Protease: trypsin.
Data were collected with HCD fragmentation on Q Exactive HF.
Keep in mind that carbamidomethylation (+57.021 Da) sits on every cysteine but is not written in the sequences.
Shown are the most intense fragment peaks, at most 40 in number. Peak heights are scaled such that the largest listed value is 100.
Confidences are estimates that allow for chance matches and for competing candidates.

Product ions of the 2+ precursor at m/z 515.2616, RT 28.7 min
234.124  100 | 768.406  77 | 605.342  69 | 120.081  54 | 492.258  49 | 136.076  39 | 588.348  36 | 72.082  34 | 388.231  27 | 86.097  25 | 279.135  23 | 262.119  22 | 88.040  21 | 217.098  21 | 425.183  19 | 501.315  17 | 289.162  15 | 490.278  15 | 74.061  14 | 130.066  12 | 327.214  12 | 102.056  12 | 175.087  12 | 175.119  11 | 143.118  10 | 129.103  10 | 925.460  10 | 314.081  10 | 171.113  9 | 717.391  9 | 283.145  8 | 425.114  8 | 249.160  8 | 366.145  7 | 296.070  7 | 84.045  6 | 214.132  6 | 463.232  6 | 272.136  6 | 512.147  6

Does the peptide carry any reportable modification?
No, none.

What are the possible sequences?
NFYLGRPY (prob. 0.95)

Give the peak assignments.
{"234.124": "a(2)", "768.406": "y(6)", "605.342": "y(5)", "120.081": "F immonium", "492.258": "y(4)", "136.076": "Y immonium", "86.097": "L/I immonium", "279.135": "y(2)", "262.119": "b(2)", "425.183": "b(3)", "490.278": "int YLGR", "327.214": "int LGR", "143.118": "int LG-CO", "171.113": "int LG", "214.132": "int GR"}